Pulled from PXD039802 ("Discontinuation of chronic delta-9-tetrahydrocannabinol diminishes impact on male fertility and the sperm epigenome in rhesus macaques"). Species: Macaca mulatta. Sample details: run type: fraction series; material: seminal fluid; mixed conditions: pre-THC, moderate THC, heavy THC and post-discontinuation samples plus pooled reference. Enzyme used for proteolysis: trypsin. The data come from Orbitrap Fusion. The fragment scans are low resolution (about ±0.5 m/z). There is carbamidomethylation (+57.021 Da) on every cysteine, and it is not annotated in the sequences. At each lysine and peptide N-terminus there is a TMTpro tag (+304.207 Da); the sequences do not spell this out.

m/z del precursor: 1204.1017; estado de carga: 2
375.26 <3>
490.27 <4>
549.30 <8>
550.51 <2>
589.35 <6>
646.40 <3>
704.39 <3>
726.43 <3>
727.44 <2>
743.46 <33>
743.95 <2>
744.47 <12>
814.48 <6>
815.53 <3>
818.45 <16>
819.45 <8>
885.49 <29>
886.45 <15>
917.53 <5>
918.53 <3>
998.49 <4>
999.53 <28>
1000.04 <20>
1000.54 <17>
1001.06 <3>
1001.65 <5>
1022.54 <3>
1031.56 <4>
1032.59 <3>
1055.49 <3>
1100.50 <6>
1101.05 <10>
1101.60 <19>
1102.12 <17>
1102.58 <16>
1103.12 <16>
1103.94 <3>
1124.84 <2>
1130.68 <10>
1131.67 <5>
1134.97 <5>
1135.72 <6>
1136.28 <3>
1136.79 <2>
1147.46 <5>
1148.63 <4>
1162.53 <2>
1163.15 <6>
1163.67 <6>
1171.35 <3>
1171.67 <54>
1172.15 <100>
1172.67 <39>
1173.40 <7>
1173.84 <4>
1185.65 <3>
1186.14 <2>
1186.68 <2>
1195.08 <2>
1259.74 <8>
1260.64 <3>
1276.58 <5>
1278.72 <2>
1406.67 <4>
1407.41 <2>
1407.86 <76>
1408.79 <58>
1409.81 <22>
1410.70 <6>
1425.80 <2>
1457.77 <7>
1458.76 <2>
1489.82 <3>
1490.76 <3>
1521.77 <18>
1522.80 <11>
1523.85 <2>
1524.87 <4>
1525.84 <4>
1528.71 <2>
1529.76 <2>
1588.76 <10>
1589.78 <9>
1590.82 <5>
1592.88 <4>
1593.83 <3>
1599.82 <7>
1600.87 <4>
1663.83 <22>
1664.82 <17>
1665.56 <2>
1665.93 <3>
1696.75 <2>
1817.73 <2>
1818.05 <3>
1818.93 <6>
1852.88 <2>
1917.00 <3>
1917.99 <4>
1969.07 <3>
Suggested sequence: GQVGGDVNVEM[+15.9949]DAAPGVDLSR isolated at M+1 (prob. 0.90)
Chemical formula: C93[13C]7H165N27[15N]2O37S | Calculated monoisotopic mass: 2405.1817 Da | Share of listed intensity explained: 29% | Backbone bonds with an ion: 10 of 20 | Order not fixed by the main ion series: G1-D6, P15-D18, L19-R21
Fragment annotation:
y3 375.26
y7-NH3 726.43
y7 743.46
y8 814.48
y8 13C 815.53
b6 818.45
b6 13C 819.45
y9 885.49
y9 13C 886.45
b7 917.53
b7 13C 918.53
y10 1000.54
b8 1031.56
b8 13C 1032.59
b9 1130.68
b9 13C 1131.67
b10 1259.74
b10 13C 1260.64
y12 1276.58
b11 1406.67
y14 1489.82
y14 13C 1490.76
b12 1521.77
b12 13C 1522.80
y15 1588.76
y15 13C 1589.78
b13 1592.88
b13 13C 1593.83
b14 1663.83
b14 13C 1664.82